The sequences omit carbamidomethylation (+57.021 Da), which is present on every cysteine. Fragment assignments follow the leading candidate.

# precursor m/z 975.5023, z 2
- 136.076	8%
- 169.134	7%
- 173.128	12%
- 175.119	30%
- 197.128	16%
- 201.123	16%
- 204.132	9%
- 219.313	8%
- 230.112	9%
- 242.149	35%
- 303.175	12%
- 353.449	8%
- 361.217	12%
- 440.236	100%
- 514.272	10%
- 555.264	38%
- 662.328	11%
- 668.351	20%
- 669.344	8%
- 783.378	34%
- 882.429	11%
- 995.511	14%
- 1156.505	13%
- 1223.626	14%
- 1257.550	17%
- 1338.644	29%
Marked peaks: y1 at 175.119, b2 at 242.149, y2 at 303.175, y3 at 440.236, y4 at 555.264, y5 at 668.351, y6 at 783.378, y7 at 882.429, y8 at 995.511, y10 at 1223.626, y11 at 1338.644
Rank 1: LQQELDDLLVDLDHQR
Confidence in the match: 0.99
Formula: C83H136N24O30; Calculated monoisotopic mass: 1948.9854 Da; Explained intensity: 67%; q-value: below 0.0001; Species: Mus musculus; Neutral mass: 1948.990 Da; Residues whose order the peaks leave open: L1-Q2, Q3-L5, D7-L8

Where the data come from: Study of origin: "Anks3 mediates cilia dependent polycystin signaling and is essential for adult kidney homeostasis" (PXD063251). The origin of the sample is Mus musculus. Conditions of this sample: strain: Pkd1 flox/flox; Pax8rtTA; TetOCre; material: primary kidney cell culture; extract: anti-Anks3 immunoprecipitate, 75 kDa gel band. Proteolysis was carried out with trypsin. The peptides were measured on Q Exactive Plus.